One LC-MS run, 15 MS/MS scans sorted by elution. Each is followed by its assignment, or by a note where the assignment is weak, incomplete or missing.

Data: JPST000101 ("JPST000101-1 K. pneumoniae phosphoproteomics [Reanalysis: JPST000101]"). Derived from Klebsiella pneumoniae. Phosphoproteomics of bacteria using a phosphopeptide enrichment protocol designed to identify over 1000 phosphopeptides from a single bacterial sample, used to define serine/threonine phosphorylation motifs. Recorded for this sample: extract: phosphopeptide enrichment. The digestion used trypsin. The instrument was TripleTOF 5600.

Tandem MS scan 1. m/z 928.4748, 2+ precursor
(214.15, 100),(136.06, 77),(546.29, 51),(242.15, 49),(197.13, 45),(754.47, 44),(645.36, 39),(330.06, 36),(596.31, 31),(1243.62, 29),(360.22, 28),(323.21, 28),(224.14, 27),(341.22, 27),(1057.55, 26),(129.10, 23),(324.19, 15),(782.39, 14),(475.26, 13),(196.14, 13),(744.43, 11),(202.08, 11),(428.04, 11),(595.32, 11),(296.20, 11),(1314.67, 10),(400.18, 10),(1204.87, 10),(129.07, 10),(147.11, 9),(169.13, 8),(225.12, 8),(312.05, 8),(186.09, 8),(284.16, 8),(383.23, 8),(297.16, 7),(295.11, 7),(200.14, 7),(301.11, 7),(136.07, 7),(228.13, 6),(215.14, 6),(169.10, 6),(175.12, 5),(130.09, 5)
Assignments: y1 +K 147.11, y3 +NV 360.22, y4 +N[Deamidated] 475.26, y5 +A 546.29, y6 +V 645.36, y7 +V 744.43, y10 +EPS 1057.55, y12 +GE 1243.62, y13 +A 1314.67, b2 +QI 242.15, b3 +V 341.22, y1-H2O 129.10, y1-NH3 130.09, b2-H2O 224.14, b2-NH3 225.12, b3-H2O 323.21, b3-NH3 324.19, b6-H2O 595.32, b6-NH3 596.31, a2 214.15, internal AG 129.07, internal NA 186.09, internal SN 202.08, internal PSV 284.16, internal PSVV 383.23, internal VAN[Deamidated]N 400.18
Peptide matches:
1. QIVSNAGEEPSVVAN[Deamidated]NVK: confident, 98%
Elemental formula: C78H130N22O30
Precursor error: +1.5 ppm
Explained intensity: 64%

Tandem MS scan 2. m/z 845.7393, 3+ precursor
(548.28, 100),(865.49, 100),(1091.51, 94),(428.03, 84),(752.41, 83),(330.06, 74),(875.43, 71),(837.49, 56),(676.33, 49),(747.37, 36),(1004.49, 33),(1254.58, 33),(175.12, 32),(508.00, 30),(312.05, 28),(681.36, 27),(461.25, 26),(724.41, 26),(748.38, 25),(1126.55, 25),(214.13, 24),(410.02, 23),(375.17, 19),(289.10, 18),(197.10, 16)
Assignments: y1 +R 175.12, y4 +GTQ 461.25, y5 +S 548.28, y6 +Q 676.33, y7 +A 747.37, y8 +Q 875.43, y9 +E 1004.49, y10 +S 1091.51, y11 +Y 1254.58, b2 +GR 214.13, b6 681.36, b7 +A 752.41, b8 +L 865.49, b2-NH3 197.10, a7 724.41, a8 837.49, internal C[Carbamidomethyl]Q 289.10
Peptide matches:
1. GRPELQALC[Carbamidomethyl]QQYSEQAQSGTQR: confident, 99%
Elemental formula: C103H167N35O38S
Precursor error: +1.1 ppm
Explained intensity: 73%
Cleavage: one end was not made by the enzyme

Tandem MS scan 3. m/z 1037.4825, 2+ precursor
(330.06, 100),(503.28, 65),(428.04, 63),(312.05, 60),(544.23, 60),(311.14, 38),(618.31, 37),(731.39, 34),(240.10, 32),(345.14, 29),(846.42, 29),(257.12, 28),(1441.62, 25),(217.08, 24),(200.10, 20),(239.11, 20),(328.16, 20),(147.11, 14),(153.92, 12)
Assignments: y1 +K 147.11, y4 +NEL 503.28, y5 +N[Deamidated] 618.31, y6 +L 731.39, y7 +D 846.42, b2 +SE 217.08, b3 +Q 345.14, b5 +QA 544.23, internal QA 200.10, internal QQ 257.12, internal QQA 328.16
Peptide matches:
1. SEQQAQGADEAIDLN[Deamidated]NELK: probable, 85%
Elemental formula: C84H136N24O37
Precursor error: +0.3 ppm
Explained intensity: 51%

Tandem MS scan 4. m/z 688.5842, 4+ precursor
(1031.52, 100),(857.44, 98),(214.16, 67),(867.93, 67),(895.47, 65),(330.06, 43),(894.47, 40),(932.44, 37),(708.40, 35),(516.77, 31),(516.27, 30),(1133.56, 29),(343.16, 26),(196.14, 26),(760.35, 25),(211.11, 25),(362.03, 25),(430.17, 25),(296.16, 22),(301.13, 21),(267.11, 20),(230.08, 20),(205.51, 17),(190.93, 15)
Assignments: y5 708.40, y7 +AD 894.47, y8 +H 1031.52, y8²⁺ 516.27, y14²⁺ 867.93, y15²⁺ +E 932.44, b3 +LND 343.16, b2-NH3 211.11, internal EYH 430.17, y8²⁺ 13C 516.77, y7 13C 895.47
Peptide matches:
1. LNDIEYHESIDEMKHADKYIER as its M+3 isotope: probable, 90%
Elemental formula: C119H182N32O41S
Explained intensity: 53%

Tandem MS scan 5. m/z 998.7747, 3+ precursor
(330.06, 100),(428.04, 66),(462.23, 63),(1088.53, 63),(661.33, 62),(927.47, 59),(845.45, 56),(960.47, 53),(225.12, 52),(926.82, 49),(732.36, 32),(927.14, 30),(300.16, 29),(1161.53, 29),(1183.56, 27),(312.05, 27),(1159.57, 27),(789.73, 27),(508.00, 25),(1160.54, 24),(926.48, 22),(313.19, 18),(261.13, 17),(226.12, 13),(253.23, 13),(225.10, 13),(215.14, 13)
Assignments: y4 462.23, y6 +AQ 661.33, y7 +A 732.36, y8 +L 845.45, y9 +D 960.47, y10 +Q 1088.53, y11 +A 1159.57, b3 +LAQ 313.19, internal DLA 300.16
Peptide matches:
1. LAQMQQLS[Phospho]HQSDDEAAAQDLAAQTGER as its M+2 isotope: possible, 40%
2. LAQMQQLSHQS[Phospho]DDEAAAQDLAAQTGER as its M+2 isotope: unlikely, 35%

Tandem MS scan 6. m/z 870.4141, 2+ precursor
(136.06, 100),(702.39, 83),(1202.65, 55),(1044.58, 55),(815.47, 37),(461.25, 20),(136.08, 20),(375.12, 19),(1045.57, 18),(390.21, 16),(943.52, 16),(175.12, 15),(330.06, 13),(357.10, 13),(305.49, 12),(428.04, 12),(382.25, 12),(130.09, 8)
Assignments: y1 +R 175.12, y4 +GAS 390.21, y5 +A 461.25, y8 +GAL 702.39, y9 +I 815.47, y10 +Q 943.52, y11 +T 1044.58, y13 +SA 1202.65, b4 375.12, b4-H2O 357.10, imm. Y 136.08
Peptide matches:
1. N[Deamidated]GSDYSATQIGALAGASR: probable, 90%
Elemental formula: C71H114N22O29
Precursor error: +0.8 ppm
Explained intensity: 67%

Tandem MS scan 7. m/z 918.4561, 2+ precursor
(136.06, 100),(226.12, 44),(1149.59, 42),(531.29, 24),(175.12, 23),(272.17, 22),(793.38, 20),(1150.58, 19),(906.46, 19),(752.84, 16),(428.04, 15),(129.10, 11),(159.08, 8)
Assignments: y1 +R 175.12, y4 +DQI 531.29, y6 +FD 793.38, y7 +I 906.46, y10 +GSV 1149.59
Peptide matches:
1. FANPQEGSVIFDDQIR: likely, 80%
2. FANPQQGSVIFDDQIR as its M+1 isotope: unlikely, 5%

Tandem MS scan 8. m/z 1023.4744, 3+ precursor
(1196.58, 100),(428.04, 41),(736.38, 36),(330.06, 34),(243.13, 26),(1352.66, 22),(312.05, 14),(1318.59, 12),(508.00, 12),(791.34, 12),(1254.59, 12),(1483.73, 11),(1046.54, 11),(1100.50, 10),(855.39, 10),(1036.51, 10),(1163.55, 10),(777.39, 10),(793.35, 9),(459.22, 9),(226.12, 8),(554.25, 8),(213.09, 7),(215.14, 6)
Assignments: y6 736.38, y10 1196.58, y12 +GV 1352.66, y13 +M 1483.73, b10 1100.50, b12 +AF 1318.59, y22-H2O²⁺ 1254.59
Peptide matches:
1. SMADHVQAM[Oxidation]LAFHEMGVPTFDYGNNIR as its M+1 isotope: unlikely, 30%
2. SM[Oxidation]ADHVQAMLAFHEMGVPTFDYGNNIR as its M+1 isotope: unlikely, 30%

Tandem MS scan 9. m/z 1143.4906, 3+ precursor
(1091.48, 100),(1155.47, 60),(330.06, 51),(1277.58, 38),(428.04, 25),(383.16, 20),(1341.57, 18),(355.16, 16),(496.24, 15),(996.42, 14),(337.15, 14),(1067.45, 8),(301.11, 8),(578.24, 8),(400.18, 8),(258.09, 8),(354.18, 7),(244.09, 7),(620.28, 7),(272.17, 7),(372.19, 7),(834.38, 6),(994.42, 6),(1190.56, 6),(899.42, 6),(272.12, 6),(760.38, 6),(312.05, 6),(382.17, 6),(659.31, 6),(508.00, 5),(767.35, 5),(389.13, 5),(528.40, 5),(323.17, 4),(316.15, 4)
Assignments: y2 +PR 272.17, y5 +SNM[Oxidation] 620.28, y6 +F 767.35, y9 +PC[Carbamidomethyl]M 1155.47, y9²⁺ 578.24, y11 +SV 1341.57, b2 +QD 244.09, b3 +G 301.11, b4 +V 400.18, b18²⁺ 994.42, y9-CH4SO 1091.48, y11-CH4SO 1277.58, b4-H2O 382.17, b4-NH3 383.16, b5-NH3 496.24, b6-NH3 659.31, a4 372.19, internal DGV 272.12, internal PC[Carbamidomethyl]M 389.13
Peptide matches:
1. QDGVIYFPHTTS[Phospho]C[Carbamidomethyl]GTATAVSVPC[Carbamidomethyl]MFSNM[Oxidation]PR as its M+1 isotope: unlikely, 25%
2. QDGVIY[Phospho]FPHTTSC[Carbamidomethyl]GTATAVSVPC[Carbamidomethyl]MFSNM[Oxidation]PR as its M+1 isotope: unlikely, 20%
3. QDGVIYFPHTTSC[Carbamidomethyl]GTAT[Phospho]AVSVPC[Carbamidomethyl]MFSNM[Oxidation]PR as its M+1 isotope: unlikely, 15%
4. QDGVIYFPHTTSC[Carbamidomethyl]GT[Phospho]ATAVSVPC[Carbamidomethyl]MFSNM[Oxidation]PR as its M+1 isotope: unlikely, 10%

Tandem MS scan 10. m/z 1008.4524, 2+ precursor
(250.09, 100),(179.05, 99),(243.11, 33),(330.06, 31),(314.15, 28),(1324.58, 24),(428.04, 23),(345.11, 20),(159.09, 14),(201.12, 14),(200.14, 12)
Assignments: y1 +C[Carbamidomethyl] 179.05, y2 +A 250.09, b4 345.11, b13 1324.58, internal TV 201.12, internal GGQ 243.11, internal GGQA 314.15
Peptide matches:
1. DDGGLAETVSHIESIGGQAC[Carbamidomethyl]: possible, 60%

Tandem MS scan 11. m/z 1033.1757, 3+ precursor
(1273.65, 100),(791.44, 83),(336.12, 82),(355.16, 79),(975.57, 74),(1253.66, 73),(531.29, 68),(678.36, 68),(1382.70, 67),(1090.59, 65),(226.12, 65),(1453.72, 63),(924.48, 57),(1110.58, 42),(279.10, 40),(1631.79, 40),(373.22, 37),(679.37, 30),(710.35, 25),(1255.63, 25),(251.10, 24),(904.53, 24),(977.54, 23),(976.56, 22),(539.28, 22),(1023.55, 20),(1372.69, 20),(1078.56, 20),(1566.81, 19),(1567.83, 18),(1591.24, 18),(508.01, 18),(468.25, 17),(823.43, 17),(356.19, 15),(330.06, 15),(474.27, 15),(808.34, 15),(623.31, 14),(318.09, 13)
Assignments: y3 +PTR 373.22, y4 +T 474.27, y5 +G 531.29, y6 +F 678.36, y7 +I 791.44, y8 +I 904.53, y9 +A 975.57, y10 +D 1090.59, y11 +Y 1253.66, y12 +E 1382.70, y13 +A 1453.72, y14 +L 1566.81, b8 808.34, y3-NH3 356.19, b8-H3PO4 710.35, b12-H3PO4 1078.56, internal PQ 226.12, internal YD-CO 251.10, internal YD 279.10, internal PQE 355.16, internal PQELA 539.28
Peptide matches:
1. AGGKT[Phospho]QNAPVATPQELAEYDAIIFGTPTR as its M+1 isotope: probable, 90%
2. AGGKTQNAPVAT[Phospho]PQELAEYDAIIFGTPTR as its M+1 isotope: unlikely, 10%
Elemental formula: C133H211N36O47P
Explained intensity: 62%

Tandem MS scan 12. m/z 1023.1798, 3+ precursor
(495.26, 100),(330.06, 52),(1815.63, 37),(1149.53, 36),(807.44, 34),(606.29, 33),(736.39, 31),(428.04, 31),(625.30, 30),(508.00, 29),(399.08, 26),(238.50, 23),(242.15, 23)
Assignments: y4 495.26, y6 +LQ 736.39, y7 +A 807.44, b11 1149.53, y5-NH3 606.29, internal LQ 242.15
Peptide matches:
1. ANGVATYRNSDFFGLVDGLNFALQYQGK as its M+2 isotope: possible, 60%

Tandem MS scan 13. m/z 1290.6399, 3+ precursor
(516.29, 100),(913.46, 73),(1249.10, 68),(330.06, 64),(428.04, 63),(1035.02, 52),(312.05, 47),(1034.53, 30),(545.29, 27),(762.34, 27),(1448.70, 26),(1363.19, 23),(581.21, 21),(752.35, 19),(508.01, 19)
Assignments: y5 516.29, y17²⁺ 913.46, y19²⁺ +IE 1034.53, y23²⁺ 1249.10, y19²⁺ 13C 1035.02
Peptide matches:
1. LSDSELNTLGDLIGEQDIEPLLQAANSDREDAQAAR as its M+2 isotope: possible, 55%

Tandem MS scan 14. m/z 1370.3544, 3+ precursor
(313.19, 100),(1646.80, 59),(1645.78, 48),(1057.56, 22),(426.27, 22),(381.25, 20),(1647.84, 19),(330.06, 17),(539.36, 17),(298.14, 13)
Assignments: y9 1057.56, b3 +LAQ 313.19, b4 +L 426.27, b5 +L 539.36
Peptide matches:
1. LAQLLPESYYQQAATEITLEQAPAYAADFLSNNIHGR as its M+2 isotope: unlikely, 35%
2. LAQLLPESYYQQAATEITLEQAPAYAADFLSNN[Deamidated]IHGR as its M+1 isotope: unlikely, 10%
3. LAQLLPESYYQQAATEITLEQAPAYAADFLSN[Deamidated]NIHGR as its M+1 isotope: unlikely, 10%

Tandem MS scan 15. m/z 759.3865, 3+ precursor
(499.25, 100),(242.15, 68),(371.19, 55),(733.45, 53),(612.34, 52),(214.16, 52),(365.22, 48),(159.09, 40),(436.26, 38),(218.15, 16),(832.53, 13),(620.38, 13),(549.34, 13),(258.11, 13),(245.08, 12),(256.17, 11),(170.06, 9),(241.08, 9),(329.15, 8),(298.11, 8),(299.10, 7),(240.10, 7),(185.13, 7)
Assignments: y2 +AK 218.15, y3 +F 365.22, y4 +A 436.26, y5 +L 549.34, y6 +A 620.38, y7 +L 733.45, y8 +V 832.53, b2 +[Carbamidomethyl]-LA 242.15, b3 +E 371.19, b4 +Q 499.25, b5 +I 612.34, a2 214.16, internal LA 185.13, internal EQ-H2O 240.10, internal DE 245.08, internal ALA 256.17, internal EQ 258.11, internal AEQ 329.15, imm. W 159.09
Peptide matches:
1. [Carbamidomethyl]-LAEQIWEEGSDEVLALAFAK: likely, 75%